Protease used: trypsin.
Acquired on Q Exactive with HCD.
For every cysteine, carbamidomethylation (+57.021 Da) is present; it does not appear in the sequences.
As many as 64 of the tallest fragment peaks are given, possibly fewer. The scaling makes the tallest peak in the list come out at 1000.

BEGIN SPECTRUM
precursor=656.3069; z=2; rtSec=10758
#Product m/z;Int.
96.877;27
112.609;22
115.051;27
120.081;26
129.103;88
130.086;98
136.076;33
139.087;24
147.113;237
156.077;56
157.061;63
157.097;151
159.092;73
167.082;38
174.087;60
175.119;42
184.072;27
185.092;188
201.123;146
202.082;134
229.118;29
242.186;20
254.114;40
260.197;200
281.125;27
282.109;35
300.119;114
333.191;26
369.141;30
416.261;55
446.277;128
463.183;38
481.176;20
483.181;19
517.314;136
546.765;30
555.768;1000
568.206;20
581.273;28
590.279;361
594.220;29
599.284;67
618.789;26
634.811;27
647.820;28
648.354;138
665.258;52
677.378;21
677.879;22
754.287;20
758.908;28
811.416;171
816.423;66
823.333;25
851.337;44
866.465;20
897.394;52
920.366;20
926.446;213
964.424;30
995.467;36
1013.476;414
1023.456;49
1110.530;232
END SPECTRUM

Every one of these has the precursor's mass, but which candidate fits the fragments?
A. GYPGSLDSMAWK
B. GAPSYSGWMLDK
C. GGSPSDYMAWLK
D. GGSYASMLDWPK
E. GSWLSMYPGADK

C (GGSPSDYMAWLK).

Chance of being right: 99%
Fragment annotation:
| m/z | ion |
|---|---|
| 115.051 | b2 |
| 129.103 | y1-H2O |
| 130.086 | y1-NH3 |
| 136.076 | immonium Y |
| 147.113 | y1 |
| 157.097 | SP-CO internal |
| 159.092 | immonium W |
| 167.082 | SP-H2O internal |
| 174.087 | a3 |
| 184.072 | b3-H2O |
| 185.092 | SP internal |
| 202.082 | b3 |
| 242.186 | y2-H2O |
| 260.197 | y2 |
| 281.125 | b4-H2O |
| 282.109 | PSD-H2O internal |
| 300.119 | PSD internal |
| 446.277 | y3 |
| 463.183 | PSDY internal |
| 481.176 | DYMA internal |
| 483.181 | b6-H2O |
| 517.314 | y4 |
| 546.765 | y9-H2O(2+) |
| 555.768 | y9(2+) |
| 590.279 | y10-H2O(2+) |
| 594.220 | PSDYM internal |
| 599.284 | y10(2+) |
| 618.789 | y11-H2O(2+) |
| 648.354 | y5 |
| 665.258 | PSDYMA internal |
| 811.416 | y6 |
| 926.446 | y7 |
| 995.467 | y8-H2O |
| 1013.476 | y8 |
| 1110.530 | y9 |